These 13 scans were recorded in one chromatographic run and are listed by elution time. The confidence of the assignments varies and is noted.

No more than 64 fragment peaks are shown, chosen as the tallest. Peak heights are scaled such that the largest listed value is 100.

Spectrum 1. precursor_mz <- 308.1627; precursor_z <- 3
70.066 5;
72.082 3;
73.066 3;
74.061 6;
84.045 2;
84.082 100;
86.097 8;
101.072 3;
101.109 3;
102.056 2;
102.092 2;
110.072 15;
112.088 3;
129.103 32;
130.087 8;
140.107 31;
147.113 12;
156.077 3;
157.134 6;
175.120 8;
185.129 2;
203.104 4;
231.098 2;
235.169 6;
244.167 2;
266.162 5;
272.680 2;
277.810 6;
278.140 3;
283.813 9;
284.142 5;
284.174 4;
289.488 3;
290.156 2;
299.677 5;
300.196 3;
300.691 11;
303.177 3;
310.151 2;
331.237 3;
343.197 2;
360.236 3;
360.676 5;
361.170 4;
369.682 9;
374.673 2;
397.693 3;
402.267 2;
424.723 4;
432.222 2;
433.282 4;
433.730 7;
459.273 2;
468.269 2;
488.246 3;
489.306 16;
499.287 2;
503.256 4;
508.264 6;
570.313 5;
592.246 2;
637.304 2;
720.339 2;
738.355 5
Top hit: K(+56.03)TESHHK
Conf.: medium
Next best: (+56.03)-KTESHHK [very low]
Fragment ions, taking the likeliest candidate: {"y1 2+": 74.061, "E-H2O immonium": 84.045, "K-NH3 immonium": 84.082, "K immonium": 101.109, "E immonium": 102.056, "H immonium": 110.072, "y1-H2O": 129.103, "y1-NH3": 130.087, "y1": 147.113, "a1": 157.134, "y2-H2O": 266.162, "y2": 284.174, "y5-H2O 2+": 310.151, "y6-H2O 2+": 360.676, "y6-NH3 2+": 361.170, "y6 2+": 369.682, "y4": 508.264, "y5": 637.304, "y6-H2O": 720.339, "y6": 738.355}

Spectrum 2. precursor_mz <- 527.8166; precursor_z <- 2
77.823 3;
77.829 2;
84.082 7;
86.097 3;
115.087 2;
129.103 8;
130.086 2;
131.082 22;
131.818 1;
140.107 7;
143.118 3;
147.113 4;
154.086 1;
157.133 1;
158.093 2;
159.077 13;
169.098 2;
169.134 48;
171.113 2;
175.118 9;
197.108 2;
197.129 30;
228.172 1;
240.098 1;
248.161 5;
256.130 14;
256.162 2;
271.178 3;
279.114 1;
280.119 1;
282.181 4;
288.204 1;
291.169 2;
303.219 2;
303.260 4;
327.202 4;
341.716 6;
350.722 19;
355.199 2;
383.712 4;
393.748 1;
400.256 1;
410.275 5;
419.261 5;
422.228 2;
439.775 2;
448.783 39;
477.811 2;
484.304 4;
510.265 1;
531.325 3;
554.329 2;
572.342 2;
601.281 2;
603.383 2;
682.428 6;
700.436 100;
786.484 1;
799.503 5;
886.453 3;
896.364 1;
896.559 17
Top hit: SAPVPK(+56.03)KGSK
Conf.: fairly high
Next best: none close
Share of listed intensity explained: 83%; Protein match: Histone H2B type 1-M (H2BC14, Q99879); Order not shown by the fragments: G8-S9
Fragment ions: {"K-NH3 immonium": 84.082, "y1-H2O": 129.103, "y1-NH3": 130.086, "a2": 131.082, "y1": 147.113, "b2": 159.077, "internal-AP": 169.098, "internal-PV-CO": 169.134, "internal-PV": 197.129, "b3": 256.130, "internal-PK(+56.03)": 282.181, "y3": 291.169, "a4": 327.202, "y6-H2O 2+": 341.716, "y6 2+": 350.722, "b4": 355.199, "y7 2+": 400.256, "internal-PK(+56.03)K": 410.275, "y4": 419.261, "y8-H2O 2+": 439.775, "y8 2+": 448.783, "y9 2+": 484.304, "internal-PK(+56.03)KGS": 554.329, "y5": 603.383, "y6-H2O": 682.428, "y6": 700.436, "y7": 799.503, "y8": 896.559}

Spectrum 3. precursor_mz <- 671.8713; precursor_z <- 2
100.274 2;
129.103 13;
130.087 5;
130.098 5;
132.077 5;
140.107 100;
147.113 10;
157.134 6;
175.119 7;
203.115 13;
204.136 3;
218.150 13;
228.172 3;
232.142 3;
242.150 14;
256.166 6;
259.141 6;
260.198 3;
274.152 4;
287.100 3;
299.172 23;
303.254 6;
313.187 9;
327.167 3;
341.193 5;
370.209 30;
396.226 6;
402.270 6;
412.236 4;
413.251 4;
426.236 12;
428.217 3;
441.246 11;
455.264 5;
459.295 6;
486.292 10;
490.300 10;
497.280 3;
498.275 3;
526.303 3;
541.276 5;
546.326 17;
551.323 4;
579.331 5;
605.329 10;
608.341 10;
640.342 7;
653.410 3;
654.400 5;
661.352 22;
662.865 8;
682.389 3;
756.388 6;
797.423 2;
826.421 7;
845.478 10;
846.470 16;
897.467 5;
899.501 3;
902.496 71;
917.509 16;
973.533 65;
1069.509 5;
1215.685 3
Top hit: QLQQK(+56.03)QASSIR
Conf.: fairly high
Next best: none close
Share of listed intensity explained: 22%; Protein match: Isoform 4 of Leucine-rich repeat flightless-interacting protein 1 (LRRFIP1, Q32MZ4-4); Order not shown by the fragments: Q1-L2, Q6-A7, S8-I10
Fragment ions: {"y1": 175.119, "b2": 242.150, "b3": 370.209, "b7 2+": 441.246, "b4": 498.275, "precursor-H2O 2+": 662.865, "b5": 682.389, "y7": 845.478, "y8": 973.533}

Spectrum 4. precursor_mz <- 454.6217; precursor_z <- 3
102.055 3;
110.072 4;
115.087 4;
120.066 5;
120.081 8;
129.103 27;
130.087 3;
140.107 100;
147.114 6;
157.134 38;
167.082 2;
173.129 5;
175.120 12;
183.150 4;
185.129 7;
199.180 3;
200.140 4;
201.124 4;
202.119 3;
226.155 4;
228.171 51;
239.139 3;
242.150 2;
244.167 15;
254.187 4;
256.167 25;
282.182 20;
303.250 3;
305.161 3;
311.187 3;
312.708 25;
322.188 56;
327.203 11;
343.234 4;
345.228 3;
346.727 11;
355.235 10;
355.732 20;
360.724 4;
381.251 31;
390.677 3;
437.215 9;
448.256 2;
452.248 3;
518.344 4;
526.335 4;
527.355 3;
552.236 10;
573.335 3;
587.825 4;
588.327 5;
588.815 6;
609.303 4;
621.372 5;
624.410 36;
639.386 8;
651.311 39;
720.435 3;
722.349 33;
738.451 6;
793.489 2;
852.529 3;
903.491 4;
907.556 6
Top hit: K(+56.03)AAKPSVPK(+56.03)VPK
Conf.: fairly high
Next best: none close
Share of listed intensity explained: 42%; Protein match: Histone H1.10 (H1-10, Q92522); Order not shown by the fragments: K1-A2, P5-S6
Fragment ions: {"y1-H2O": 129.103, "y1-NH3": 130.087, "y1": 147.114, "a1": 157.134, "y2-H2O": 226.155, "a2": 228.171, "b2-NH3": 239.139, "y2": 244.167, "b2": 256.167, "b6-H2O 2+": 311.187, "y5 2+": 312.708, "b3": 327.203, "y3": 343.234, "b7-H2O 2+": 360.724, "internal-VPK(+56.03)": 381.251, "y4": 527.355, "b6-H2O": 621.372, "y5": 624.410, "b6": 639.386, "b7-H2O": 720.435, "b7": 738.451, "y7-NH3": 793.489, "y8": 907.556}

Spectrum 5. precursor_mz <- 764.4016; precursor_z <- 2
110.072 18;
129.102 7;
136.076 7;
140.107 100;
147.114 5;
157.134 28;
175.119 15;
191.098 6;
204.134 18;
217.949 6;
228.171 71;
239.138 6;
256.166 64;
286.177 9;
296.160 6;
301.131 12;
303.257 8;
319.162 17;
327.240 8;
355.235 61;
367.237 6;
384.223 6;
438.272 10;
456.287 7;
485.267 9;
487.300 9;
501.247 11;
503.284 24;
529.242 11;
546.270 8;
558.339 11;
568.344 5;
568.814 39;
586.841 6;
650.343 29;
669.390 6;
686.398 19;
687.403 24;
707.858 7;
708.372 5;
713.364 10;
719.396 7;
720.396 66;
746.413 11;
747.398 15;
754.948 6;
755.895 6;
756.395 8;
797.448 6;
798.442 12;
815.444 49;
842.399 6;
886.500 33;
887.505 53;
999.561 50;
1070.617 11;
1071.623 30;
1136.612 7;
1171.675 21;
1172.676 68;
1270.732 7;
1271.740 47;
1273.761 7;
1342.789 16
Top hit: LDYHK(+56.03)EQAAQLR
Conf.: fairly high
Next best: none close
Share of listed intensity explained: 25%; Protein match: Replication factor C subunit 3 (RFC3, P40938); Order not shown by the fragments: A9-L11
Fragment ions: {"H immonium": 110.072, "Y immonium": 136.076, "y1": 175.119, "internal-AAQL": 384.223, "y4": 487.300, "a4": 501.247, "b4": 529.242, "y5": 558.339, "y9 2+": 568.814, "y10 2+": 650.343, "y6": 686.398, "y11 2+": 707.858, "b5": 713.364, "precursor-NH3 2+": 755.895, "precursor-NH3 2+ M+1": 756.395, "y7": 815.444, "b6": 842.399, "y8": 999.561, "y9": 1136.612}

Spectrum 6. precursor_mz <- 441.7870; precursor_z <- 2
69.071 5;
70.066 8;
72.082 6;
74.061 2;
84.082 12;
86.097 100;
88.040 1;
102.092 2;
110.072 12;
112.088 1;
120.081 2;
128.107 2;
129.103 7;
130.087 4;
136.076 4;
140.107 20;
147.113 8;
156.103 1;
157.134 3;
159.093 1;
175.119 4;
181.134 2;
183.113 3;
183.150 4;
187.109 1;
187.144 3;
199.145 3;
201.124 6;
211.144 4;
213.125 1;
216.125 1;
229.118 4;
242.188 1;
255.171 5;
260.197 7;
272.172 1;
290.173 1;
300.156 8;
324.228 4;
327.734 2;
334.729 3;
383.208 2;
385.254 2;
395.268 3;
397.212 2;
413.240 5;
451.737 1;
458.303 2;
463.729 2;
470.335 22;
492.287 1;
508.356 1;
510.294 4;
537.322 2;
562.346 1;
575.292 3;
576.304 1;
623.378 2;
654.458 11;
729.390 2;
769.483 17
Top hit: IDK(+56.03)PILK
Conf.: fairly high
Next best: none close
Share of listed intensity explained: 69%; Order not shown by the fragments: none
Fragment ions: {"P immonium": 70.066, "K-NH3 immonium": 84.082, "L/I immonium": 86.097, "D immonium": 88.040, "y1-H2O": 129.103, "y1-NH3": 130.087, "y1": 147.113, "internal-PI-CO": 183.150, "a2": 201.124, "internal-PI": 211.144, "b2": 229.118, "y2-H2O": 242.188, "y2": 260.197, "internal-DK(+56.03)": 300.156, "internal-PIL": 324.228, "y5 2+": 327.734, "internal-K(+56.03)PI": 395.268, "internal-DK(+56.03)P": 397.212, "b3": 413.240, "y4": 470.335, "b4-H2O": 492.287, "b4": 510.294, "b5": 623.378, "y5": 654.458, "y6": 769.483}

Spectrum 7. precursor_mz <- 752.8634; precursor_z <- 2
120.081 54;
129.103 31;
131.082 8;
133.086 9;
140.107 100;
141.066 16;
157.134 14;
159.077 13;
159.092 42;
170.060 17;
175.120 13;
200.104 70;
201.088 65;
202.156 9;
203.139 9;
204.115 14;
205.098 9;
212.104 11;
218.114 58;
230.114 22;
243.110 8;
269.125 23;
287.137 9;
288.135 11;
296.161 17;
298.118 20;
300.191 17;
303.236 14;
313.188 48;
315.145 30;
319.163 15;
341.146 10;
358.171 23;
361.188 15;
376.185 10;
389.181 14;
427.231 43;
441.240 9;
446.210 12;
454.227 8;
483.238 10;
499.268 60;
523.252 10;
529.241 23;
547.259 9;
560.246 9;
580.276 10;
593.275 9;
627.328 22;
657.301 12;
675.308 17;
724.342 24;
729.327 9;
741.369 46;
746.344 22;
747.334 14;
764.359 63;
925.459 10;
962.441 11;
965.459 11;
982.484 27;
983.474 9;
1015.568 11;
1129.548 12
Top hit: WQK(+56.03)QNPSGFGTQA
Conf.: fairly high
Next best: none close
Share of listed intensity explained: 68%; Protein match: UDP-glucose 4-epimerase (GALE, Q14376); Order not shown by the fragments: W1-Q2, P6-S7, Q12-A13
Fragment ions: {"F immonium": 120.081, "internal-GT-CO": 131.082, "internal-GT-H2O": 141.066, "internal-GT": 159.077, "W immonium": 159.092, "y2-H2O": 200.104, "y2-NH3": 201.088, "internal-GF": 205.098, "internal-NP": 212.104, "y2": 218.114, "internal-TQ": 230.114, "internal-QN": 243.110, "internal-GTQ-H2O": 269.125, "internal-GTQ": 287.137, "b2-NH3": 298.118, "internal-QK(+56.03)": 313.188, "b2": 315.145, "y3": 319.163, "y4-H2O": 358.171, "y4": 376.185, "internal-PSGF": 389.181, "internal-K(+56.03)QN": 427.231, "b7-H2O 2+": 454.227, "b3": 499.268, "y5": 523.252, "y6": 580.276, "b4": 627.328, "b5-NH3": 724.342, "b5": 741.369, "y8-H2O": 746.344, "y8-NH3": 747.334, "y8": 764.359, "b7": 925.459, "b8-NH3": 965.459, "b8": 982.484, "b9": 1129.548}

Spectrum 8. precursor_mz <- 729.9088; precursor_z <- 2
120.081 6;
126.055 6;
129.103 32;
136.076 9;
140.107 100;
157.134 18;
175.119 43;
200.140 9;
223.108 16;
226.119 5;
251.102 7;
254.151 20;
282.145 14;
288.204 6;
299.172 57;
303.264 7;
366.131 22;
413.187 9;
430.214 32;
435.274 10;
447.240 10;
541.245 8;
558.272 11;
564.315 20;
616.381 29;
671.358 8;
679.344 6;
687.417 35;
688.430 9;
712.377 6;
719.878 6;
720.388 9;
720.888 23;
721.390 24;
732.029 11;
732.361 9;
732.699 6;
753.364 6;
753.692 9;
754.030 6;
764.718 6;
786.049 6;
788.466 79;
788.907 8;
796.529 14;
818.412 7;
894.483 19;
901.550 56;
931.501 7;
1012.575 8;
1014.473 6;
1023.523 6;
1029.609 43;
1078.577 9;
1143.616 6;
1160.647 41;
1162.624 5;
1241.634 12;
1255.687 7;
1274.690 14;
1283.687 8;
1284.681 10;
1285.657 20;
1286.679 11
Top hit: K(+56.03)NMQLTAGSK(+56.03)LR
Conf.: medium
Next best: (+56.03)-KNMQLTAGSK(+56.03)LR [very low]
Protein match: Pre-mRNA-splicing factor SPF27 (BCAS2, O75934)
Fragment ions, taking the likeliest candidate: {"a1": 157.134, "y1": 175.119, "b2-NH3": 282.145, "y2": 288.204, "b2": 299.172, "b3-NH3": 413.187, "b3": 430.214, "b4-NH3": 541.245, "b4": 558.272, "y5": 616.381, "b5": 671.358, "y6": 687.417, "y7": 788.466, "y8": 901.550, "y9-NH3": 1012.575, "y9": 1029.609, "y10-NH3": 1143.616, "y10": 1160.647, "y11": 1274.690}

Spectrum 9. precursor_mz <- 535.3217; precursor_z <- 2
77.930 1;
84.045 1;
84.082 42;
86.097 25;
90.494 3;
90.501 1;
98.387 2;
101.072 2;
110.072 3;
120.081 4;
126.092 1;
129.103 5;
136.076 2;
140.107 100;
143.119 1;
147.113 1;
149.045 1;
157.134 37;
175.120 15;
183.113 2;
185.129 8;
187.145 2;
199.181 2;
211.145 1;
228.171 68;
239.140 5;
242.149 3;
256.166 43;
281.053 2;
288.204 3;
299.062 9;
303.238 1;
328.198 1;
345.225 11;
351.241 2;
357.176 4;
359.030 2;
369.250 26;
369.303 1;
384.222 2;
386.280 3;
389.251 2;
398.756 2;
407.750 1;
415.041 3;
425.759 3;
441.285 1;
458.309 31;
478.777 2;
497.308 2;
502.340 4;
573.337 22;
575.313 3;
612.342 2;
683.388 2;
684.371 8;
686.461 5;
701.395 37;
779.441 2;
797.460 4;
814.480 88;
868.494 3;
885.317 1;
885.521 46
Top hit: K(+56.03)ALQDLGLR
Conf.: fairly high
Next best: (+56.03)-KALQDLGLR [very low]
Share of listed intensity explained: 69%; Protein match: Putative hydrolase DDAH2 (DDAH2, O95865); Order not shown by the fragments: none
Fragment ions, taking the likeliest candidate: {"Q-NH3 immonium": 84.045, "L/I immonium": 86.097, "Q immonium": 101.072, "a1": 157.134, "y1": 175.120, "internal-AL": 185.129, "a2": 228.171, "b2-NH3": 239.140, "internal-LQ": 242.149, "b2": 256.166, "y2": 288.204, "y3-NH3": 328.198, "y3": 345.225, "b3-H2O": 351.241, "internal-LQD": 357.176, "b3": 369.250, "y4-NH3": 441.285, "y4": 458.309, "b4": 497.308, "y5": 573.337, "b5": 612.342, "y6-H2O": 683.388, "y6-NH3": 684.371, "y6": 701.395, "y7-NH3": 797.460, "y7": 814.480, "y8-NH3": 868.494, "y8": 885.521}

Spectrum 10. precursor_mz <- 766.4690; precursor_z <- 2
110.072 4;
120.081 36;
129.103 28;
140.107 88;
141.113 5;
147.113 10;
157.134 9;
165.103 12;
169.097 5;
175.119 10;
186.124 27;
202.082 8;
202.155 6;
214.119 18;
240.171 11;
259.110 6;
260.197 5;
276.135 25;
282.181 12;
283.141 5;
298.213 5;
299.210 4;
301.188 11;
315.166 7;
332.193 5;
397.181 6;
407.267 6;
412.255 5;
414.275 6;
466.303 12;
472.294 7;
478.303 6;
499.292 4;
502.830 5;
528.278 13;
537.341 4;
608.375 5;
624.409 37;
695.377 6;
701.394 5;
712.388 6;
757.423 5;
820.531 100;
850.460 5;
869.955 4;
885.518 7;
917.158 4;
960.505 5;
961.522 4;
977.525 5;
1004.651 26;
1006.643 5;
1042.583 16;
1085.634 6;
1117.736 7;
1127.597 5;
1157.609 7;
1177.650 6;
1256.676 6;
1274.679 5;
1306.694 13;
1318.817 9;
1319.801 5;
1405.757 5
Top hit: NVSNLK(+56.03)PVPLIGPK
Conf.: fairly high
Next best: none close
Share of listed intensity explained: 45%; Protein match: Saccharopine dehydrogenase-like oxidoreductase (SCCPDH, Q8NBX0); Order not shown by the fragments: N1-V2, S3-N4, P7-V8, P9-L10, G12-P13
Fragment ions: {"y1-H2O": 129.103, "y1": 147.113, "a2": 186.124, "b2": 214.119, "b3-H2O": 283.141, "y3": 301.188, "internal-SNL": 315.166, "b4-H2O": 397.181, "internal-PVPL": 407.267, "internal-NLK(+56.03)": 412.255, "y4": 414.275, "internal-K(+56.03)PVP": 478.303, "internal-SNLK(+56.03)": 499.292, "y9 2+": 502.830, "b5": 528.278, "y6": 624.409, "b6-NH3": 695.377, "y8": 820.531, "y9": 1004.651, "y10": 1117.736, "y12": 1318.817}

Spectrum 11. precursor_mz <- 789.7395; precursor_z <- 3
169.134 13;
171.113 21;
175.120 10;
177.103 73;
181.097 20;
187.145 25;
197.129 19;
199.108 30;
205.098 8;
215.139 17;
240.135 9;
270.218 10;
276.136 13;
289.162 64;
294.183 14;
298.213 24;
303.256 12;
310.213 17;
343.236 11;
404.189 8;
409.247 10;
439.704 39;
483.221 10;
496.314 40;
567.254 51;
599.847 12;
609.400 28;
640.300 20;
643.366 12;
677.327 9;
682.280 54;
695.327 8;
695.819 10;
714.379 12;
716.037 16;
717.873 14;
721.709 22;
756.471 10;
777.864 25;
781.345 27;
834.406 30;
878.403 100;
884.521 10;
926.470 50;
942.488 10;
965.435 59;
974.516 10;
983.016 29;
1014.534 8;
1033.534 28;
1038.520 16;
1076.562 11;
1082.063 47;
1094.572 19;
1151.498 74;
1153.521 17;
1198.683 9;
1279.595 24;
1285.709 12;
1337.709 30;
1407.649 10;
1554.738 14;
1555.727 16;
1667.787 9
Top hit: GFPTIK(+56.03)IFQKGESPVDYDGGR
Conf.: fairly high
Next best: none close
Share of listed intensity explained: 77%; Protein match: Protein disulfide-isomerase A6 (PDIA6, Q15084); Order not shown by the fragments: G1-F2, G11-E12
Fragment ions: {"internal-PV-CO": 169.134, "internal-PT-CO": 171.113, "y1": 175.120, "a2": 177.103, "internal-PT-H2O": 181.097, "internal-TI-CO": 187.145, "internal-PV": 197.129, "internal-PT": 199.108, "b2": 205.098, "internal-TI": 215.139, "internal-IK(+56.03)-CO": 270.218, "internal-FQ": 276.136, "y3": 289.162, "internal-IK(+56.03)": 298.213, "y4": 404.189, "y8 2+": 439.704, "y9 2+": 483.221, "internal-PTIK(+56.03)": 496.314, "y5": 567.254, "internal-PTIK(+56.03)I": 609.400, "y12 2+": 640.300, "y6": 682.280, "y13-H2O 2+": 695.327, "y13-NH3 2+": 695.819, "y19 3+": 721.709, "internal-PTIK(+56.03)IF": 756.471, "y14 2+": 777.864, "y7": 781.345, "y15 2+": 834.406, "y8": 878.403, "y16 2+": 926.470, "y9": 965.435, "y17 2+": 983.016, "y18 2+": 1033.534, "y19 2+": 1082.063, "y11": 1151.498, "y12": 1279.595, "y13": 1407.649}

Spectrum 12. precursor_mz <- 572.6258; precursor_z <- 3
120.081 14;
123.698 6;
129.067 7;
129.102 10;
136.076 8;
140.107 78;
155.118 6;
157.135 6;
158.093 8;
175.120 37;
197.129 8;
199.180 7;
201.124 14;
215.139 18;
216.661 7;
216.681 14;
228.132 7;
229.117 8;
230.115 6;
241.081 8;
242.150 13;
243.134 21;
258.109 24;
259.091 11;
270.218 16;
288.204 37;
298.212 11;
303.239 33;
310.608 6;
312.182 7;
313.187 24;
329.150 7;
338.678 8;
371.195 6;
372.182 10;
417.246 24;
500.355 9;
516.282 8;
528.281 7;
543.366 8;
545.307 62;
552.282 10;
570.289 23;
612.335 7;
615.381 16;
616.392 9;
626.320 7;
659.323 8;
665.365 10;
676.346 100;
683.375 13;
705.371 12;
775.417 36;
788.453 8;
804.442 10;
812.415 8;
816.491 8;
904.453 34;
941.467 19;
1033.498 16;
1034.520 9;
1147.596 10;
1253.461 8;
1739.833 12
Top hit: AGEAGK(+56.03)LEEVMQELR
Conf.: fairly high
Next best: none close
Share of listed intensity explained: 64%; Protein match: Coronin-1B (CORO1B, Q9BR76); Order not shown by the fragments: A1-G2, G5-K6
Fragment ions: {"b2": 129.067, "y1-NH3": 158.093, "y1": 175.120, "internal-EV-CO": 201.124, "internal-LE-CO": 215.139, "internal-EV": 229.117, "a3": 230.115, "internal-EE-H2O": 241.081, "internal-GK(+56.03)": 242.150, "internal-LE": 243.134, "b3": 258.109, "internal-EE": 259.091, "internal-K(+56.03)L-CO": 270.218, "y2": 288.204, "internal-K(+56.03)L": 298.212, "internal-AGK(+56.03)": 313.187, "b4": 329.150, "y5 2+": 338.678, "internal-QEL": 371.195, "y3": 417.246, "y4-NH3": 528.281, "y4": 545.307, "b6-H2O": 552.282, "b6": 570.289, "y5-NH3": 659.323, "b7-H2O": 665.365, "y5": 676.346, "b7": 683.375, "y6": 775.417, "b8": 812.415, "y7": 904.453, "b9": 941.467, "y8": 1033.498}

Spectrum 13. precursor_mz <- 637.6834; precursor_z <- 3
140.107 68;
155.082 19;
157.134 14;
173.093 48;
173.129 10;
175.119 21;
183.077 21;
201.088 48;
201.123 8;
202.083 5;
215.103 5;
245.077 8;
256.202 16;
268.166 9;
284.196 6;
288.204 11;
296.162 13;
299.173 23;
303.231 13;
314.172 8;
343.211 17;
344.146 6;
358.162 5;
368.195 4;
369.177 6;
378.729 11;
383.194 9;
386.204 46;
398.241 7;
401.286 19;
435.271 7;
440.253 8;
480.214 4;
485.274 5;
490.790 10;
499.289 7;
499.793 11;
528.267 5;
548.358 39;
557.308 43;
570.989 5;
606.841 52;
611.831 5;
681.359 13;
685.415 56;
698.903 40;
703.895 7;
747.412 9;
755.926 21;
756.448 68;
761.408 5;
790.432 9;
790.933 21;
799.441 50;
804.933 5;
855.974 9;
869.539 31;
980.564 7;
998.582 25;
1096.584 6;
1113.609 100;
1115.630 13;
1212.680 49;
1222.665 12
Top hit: EALSNK(+56.03)VDELAHFLLR
Conf.: fairly high
Next best: none close
Share of listed intensity explained: 85%; Protein match: Melanoma-associated antigen 4 (MAGEA4, P43358); Order not shown by the fragments: E1-A2
Fragment ions: {"a2": 173.093, "internal-LS-CO": 173.129, "y1": 175.119, "b2-H2O": 183.077, "b2": 201.088, "internal-LS": 201.123, "internal-SN": 202.083, "internal-VD": 215.103, "internal-DE": 245.077, "internal-K(+56.03)V-CO": 256.202, "internal-K(+56.03)V": 284.196, "y2": 288.204, "b3-H2O": 296.162, "internal-NK(+56.03)": 299.173, "b3": 314.172, "y5 2+": 343.211, "internal-VDE": 344.146, "internal-DEL": 358.162, "internal-SNK(+56.03)-H2O": 368.195, "y6 2+": 378.729, "b4-H2O": 383.194, "internal-SNK(+56.03)": 386.204, "internal-NK(+56.03)V": 398.241, "y3": 401.286, "y7 2+": 435.271, "internal-SNK(+56.03)V": 485.274, "y8-H2O 2+": 490.790, "internal-LSNK(+56.03)": 499.289, "y8 2+": 499.793, "internal-K(+56.03)VDE": 528.267, "y4": 548.358, "y9 2+": 557.308, "y14 3+": 570.989, "y10 2+": 606.841, "b6-H2O": 681.359, "y5": 685.415, "y11 2+": 698.903, "y12-NH3 2+": 747.412, "y12 2+": 755.926, "y6": 756.448, "y13-H2O 2+": 790.432, "y13-NH3 2+": 790.933, "y13 2+": 799.441, "y14 2+": 855.974, "y7": 869.539, "y8-H2O": 980.564, "y8": 998.582, "y9-NH3": 1096.584, "y9": 1113.609, "y10": 1212.680}

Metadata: Derived from Homo sapiens. Sample conditions: strain: U2OS; material: cells (histone gel bands from total extract). Protease for the digest: trypsin. MS/MS on Q Exactive HF, fragmentation by HCD.